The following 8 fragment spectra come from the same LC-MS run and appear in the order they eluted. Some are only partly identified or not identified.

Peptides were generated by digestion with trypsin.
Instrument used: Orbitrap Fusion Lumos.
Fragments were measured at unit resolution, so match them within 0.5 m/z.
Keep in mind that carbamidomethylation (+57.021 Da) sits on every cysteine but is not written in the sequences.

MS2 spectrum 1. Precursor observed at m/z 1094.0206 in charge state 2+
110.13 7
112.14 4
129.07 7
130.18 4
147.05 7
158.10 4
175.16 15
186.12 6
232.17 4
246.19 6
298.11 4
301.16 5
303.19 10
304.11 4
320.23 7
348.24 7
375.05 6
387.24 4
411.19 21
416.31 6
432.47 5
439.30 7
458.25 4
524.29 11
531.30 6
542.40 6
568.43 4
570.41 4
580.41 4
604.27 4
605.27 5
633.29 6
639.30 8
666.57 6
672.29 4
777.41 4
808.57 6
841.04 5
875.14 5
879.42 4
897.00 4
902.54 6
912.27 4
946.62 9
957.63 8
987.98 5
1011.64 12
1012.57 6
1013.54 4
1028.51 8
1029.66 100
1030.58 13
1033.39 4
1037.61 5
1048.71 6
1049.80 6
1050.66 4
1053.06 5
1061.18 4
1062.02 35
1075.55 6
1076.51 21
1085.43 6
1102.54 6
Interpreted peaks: 175.16: y(1) +R; 416.31: y(3) +KL; 531.30: y(4) +D; 946.62: y(8); 1102.54: y(10) +GV; 411.19: b(3) +ICH; 524.29: b(4) +L; 639.30: b(5) +N[+0.9840]; 1085.43: b(9); 158.10: y(1)-NH3; 246.19: a(2); 110.13: H immonium
Suggested sequence: ICHLN[+0.9840]NCATGVATQDDKLR (confidence 0.90); ICHLNN[+0.9840]CATGVATQDDKLR (confidence 0.05)
The doubt is over which residue is modified.
PTMs: deamidation on N5
Molecular formula: C88H147N29O32S2
Order not fixed by the main ion series: I1-H3, N6-T9, G10-V11, A12-D15, K17-L18

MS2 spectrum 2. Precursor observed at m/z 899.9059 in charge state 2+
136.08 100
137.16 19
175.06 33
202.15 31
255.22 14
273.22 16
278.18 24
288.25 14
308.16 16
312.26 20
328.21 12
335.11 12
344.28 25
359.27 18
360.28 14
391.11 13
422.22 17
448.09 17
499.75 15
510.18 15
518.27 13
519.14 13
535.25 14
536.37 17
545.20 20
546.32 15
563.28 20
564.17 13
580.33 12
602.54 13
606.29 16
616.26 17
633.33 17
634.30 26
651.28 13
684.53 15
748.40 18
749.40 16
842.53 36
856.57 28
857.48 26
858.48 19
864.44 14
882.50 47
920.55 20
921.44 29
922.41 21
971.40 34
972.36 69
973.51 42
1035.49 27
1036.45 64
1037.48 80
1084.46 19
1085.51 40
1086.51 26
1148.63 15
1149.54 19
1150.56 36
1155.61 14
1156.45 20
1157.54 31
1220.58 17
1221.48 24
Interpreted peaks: 175.06: y(1) +R; 288.25: y(2) +L; 359.27: y(3) +A; 602.54: y(5) +NQ[+0.9840]; 864.44: y(7) +DM[+15.9949]; 921.44: y(8) +G; 1035.49: y(9) +N; 518.27: y(9) 2+; 1148.63: y(10) +L; 856.57: y(16) 2+; 308.16: b(3) +SGY; 422.22: b(4) +N; 580.33: b(6) +SA; 651.28: b(7) +A; 563.28: b(6)-NH3; 633.33: b(7)-H2O; 634.30: b(7)-NH3; 136.08: Y immonium; 922.41: y(8) M+1
Suggested sequence: SGYNSAALNGDM[+15.9949]NQ[+0.9840]ALR (confidence 0.50); SGYNSAALNGDM[+15.9949]N[+0.9840]QALR (confidence 0.30); SGYNSAALN[+0.9840]GDM[+15.9949]NQALR (confidence 0.15)
The doubt is over which residue is modified.

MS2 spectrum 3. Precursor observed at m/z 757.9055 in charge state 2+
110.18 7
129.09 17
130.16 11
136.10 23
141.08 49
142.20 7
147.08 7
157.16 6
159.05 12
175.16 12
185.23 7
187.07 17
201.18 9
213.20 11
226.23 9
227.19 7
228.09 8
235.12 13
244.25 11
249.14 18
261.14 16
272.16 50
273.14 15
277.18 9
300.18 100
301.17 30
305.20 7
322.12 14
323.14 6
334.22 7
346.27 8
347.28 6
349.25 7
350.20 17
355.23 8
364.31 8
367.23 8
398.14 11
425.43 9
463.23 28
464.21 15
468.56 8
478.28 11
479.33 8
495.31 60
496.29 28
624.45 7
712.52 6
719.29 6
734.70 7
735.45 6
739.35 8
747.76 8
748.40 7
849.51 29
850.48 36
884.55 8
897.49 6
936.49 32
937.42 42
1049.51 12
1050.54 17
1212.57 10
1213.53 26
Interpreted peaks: 147.08: y(1) +K; 261.14: y(2) +N; 398.14: y(3) +H; 495.31: y(4) +P; 624.45: y(5) +E; 849.51: y(7) +PK; 425.43: y(7) 2+; 936.49: y(8) +S; 1049.51: y(9) +I; 1212.57: y(10) +Y; 300.18: b(2) +IW; 463.23: b(3) +Y; 129.09: y(1)-H2O; 478.28: y(4)-NH3; 272.16: a(2); 110.18: H immonium; 136.10: Y immonium; 159.05: W immonium
Suggested sequence: IWYISPKEPHNK isolated at M+3 (confidence 0.90)
PTMs: none
Molecular formula: C72H106N18O18
Order not fixed by the main ion series: I1-W2, P6-K7

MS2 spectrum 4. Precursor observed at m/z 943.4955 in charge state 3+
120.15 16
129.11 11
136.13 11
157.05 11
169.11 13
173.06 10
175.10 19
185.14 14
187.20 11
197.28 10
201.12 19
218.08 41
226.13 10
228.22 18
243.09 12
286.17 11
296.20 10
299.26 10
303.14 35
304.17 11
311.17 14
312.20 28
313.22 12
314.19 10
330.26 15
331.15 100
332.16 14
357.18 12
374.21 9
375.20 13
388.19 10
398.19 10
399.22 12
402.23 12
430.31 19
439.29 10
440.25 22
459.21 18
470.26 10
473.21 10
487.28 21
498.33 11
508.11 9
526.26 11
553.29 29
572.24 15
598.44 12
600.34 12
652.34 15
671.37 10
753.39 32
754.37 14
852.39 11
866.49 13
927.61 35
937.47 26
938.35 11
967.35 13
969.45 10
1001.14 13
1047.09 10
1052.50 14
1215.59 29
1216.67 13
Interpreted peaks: 175.10: y(1) +R; 312.20: y(2) +H; 440.25: y(3) +Q; 553.29: y(4) +L; 652.34: y(5) +V; 753.39: y(6) +T; 866.49: y(7) +L; 1052.50: y(9) +DA; 1215.59: y(10) +Y; 927.61: y(16) 2+; 1001.14: y(17) 2+ +M[+15.9949]; 218.08: b(2) +CG; 331.15: b(3) +I; 430.31: b(4) +V; 487.28: b(5) +G; 600.34: b(6) +I; 671.37: b(7) +A; 303.14: a(3); 402.23: a(4); 459.21: a(5); 157.05: y(1)-H2O or y(2) 2+; 136.13: Y immonium; 754.37: y(6) M+1; 1216.67: y(10) M+1
Suggested sequence: CGIVGIAGVM[+15.9949]PVNQSIYDALTVLQHR isolated at M+1 (confidence 0.95)
PTMs: oxidation on M10
Molecular formula: C123H203N35O37S2
Order not fixed by the main ion series: C1-G2, G8-V9, P11-I16, D18-A19

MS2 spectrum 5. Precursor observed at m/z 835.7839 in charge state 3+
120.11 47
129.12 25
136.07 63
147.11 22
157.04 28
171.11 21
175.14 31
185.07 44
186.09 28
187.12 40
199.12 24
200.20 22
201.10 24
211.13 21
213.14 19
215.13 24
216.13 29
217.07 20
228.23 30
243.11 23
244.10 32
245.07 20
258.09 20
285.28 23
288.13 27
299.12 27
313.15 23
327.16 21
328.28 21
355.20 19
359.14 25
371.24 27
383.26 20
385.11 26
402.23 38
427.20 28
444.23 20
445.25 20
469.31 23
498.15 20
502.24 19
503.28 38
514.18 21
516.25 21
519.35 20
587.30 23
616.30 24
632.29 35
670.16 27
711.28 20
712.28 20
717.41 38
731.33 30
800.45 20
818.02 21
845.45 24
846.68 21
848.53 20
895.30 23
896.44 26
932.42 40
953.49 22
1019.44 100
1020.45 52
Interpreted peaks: 175.14: y(1) +R; 288.13: y(2) +L; 402.23: y(3) +N; 503.28: y(4) +T; 616.30: y(5) +L; 717.41: y(6) +T; 359.14: y(6) 2+; 845.45: y(7) +Q; 932.42: y(8) +S; 1019.44: y(9) +S; 519.35: b(5); 632.29: b(6) +L; 731.33: b(7) +V; 157.04: y(1)-H2O; 136.07: Y immonium; 1020.45: y(9) M+1
Suggested sequence: YGVQALVTGEALGQVSSQTLTNLR (confidence 0.90)
PTMs: none
Molecular formula: C108H181N31O37
Order not fixed by the main ion series: Y1-A5, T8-V15

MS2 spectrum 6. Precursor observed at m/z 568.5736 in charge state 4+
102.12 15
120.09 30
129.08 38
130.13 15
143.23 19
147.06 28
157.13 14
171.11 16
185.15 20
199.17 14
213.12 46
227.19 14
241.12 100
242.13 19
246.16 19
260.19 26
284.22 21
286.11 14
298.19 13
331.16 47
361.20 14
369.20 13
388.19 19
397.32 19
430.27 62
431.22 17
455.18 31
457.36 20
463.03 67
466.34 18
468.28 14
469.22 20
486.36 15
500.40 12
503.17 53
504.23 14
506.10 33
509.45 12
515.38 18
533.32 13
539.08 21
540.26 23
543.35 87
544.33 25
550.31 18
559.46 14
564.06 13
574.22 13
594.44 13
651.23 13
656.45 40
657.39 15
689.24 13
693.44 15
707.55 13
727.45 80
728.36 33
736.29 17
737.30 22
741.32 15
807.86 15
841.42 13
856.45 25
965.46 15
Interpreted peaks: nothing assigned
Suggested sequence: no confident match

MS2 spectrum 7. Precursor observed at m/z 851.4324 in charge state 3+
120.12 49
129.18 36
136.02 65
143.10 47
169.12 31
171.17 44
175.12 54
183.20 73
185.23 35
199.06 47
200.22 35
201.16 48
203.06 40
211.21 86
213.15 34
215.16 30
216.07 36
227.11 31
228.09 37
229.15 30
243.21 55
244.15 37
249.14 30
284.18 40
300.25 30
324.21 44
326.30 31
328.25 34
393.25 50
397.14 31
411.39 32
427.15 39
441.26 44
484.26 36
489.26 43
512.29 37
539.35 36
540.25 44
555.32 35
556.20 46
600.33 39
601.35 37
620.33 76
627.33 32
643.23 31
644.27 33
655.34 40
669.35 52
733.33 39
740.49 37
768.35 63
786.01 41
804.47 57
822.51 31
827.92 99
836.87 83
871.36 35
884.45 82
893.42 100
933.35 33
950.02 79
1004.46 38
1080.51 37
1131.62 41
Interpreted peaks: 489.26: y(4); 620.33: y(5) +M; 733.33: y(6) +L; 804.47: y(7) +A; 933.35: y(8) +E; 1080.51: y(9) +F; 203.06: b(2) +AM; 600.33: b(6); 175.12: y(1) or a(2); 120.12: F immonium
Suggested sequence: AMVQGITQNNAQITFEALMSNLR isolated at M+2 (confidence 0.40); AMVQGITQNN[+0.9840]AQITFEALMSNLR isolated at M+1 (confidence 0.20); AMVQGITQN[+0.9840]NAQITFEALMSNLR isolated at M+1 (confidence 0.15); AMVQGITQNNAQ[+0.9840]ITFEALMSNLR isolated at M+1 (confidence 0.05)
A deamidated peptide is hard to tell from a heavier isotope of the unmodified one.

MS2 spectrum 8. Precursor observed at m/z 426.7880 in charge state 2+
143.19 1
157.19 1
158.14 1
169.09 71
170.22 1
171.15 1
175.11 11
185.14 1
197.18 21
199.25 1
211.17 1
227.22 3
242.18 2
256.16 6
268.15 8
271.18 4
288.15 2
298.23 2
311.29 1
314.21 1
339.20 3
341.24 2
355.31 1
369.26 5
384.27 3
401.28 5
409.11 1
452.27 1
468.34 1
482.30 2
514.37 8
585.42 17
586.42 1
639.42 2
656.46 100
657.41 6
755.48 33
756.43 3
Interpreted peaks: 175.11: y(1) +R; 288.15: y(2) +L; 401.28: y(3) +L; 514.37: y(4) +L; 585.42: y(5) +A; 656.46: y(6) +A; 755.48: y(7) +V; 197.18: b(2) +PV; 268.15: b(3) +A; 339.20: b(4) +A; 271.18: y(2)-NH3; 384.27: y(3)-NH3; 169.09: a(2); 586.42: y(5) M+1; 657.41: y(6) M+1; 756.43: y(7) M+1
Suggested sequence: PVAALLLR (confidence 0.99)
PTMs: none
Molecular formula: C40H73N11O9
Order not fixed by the main ion series: none